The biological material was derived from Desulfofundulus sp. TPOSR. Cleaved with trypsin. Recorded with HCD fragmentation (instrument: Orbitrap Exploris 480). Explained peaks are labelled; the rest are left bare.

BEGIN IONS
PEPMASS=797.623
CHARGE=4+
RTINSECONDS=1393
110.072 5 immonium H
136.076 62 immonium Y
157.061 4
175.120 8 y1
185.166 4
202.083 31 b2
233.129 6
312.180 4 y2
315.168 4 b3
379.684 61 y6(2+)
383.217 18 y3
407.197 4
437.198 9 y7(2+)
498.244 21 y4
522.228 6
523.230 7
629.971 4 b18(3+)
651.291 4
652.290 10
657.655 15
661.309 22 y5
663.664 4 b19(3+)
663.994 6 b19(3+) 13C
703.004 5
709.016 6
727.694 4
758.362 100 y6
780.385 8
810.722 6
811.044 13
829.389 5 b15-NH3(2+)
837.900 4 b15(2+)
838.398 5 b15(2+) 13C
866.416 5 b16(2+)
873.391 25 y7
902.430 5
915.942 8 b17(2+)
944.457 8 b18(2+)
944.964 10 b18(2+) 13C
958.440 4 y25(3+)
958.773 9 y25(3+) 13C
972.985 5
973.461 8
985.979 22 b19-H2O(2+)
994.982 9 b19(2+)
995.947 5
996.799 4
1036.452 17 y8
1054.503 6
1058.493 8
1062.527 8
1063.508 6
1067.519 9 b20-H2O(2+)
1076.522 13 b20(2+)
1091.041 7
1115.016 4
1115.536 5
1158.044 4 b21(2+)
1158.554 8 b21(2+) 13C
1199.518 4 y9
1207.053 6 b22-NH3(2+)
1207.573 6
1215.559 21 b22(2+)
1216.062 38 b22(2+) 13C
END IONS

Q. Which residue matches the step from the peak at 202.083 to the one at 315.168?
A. The residue mass of leucine or isoleucine (L/I) is 113.084, which matches the gap of 113.085.

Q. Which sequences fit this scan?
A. SNLGLTHHMFGRDHAGVGTYYDPYDAHR - almost certain, 99%

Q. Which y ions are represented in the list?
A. y1, y2, y3, y4, y5, y6, y7, y8, y9 and y25.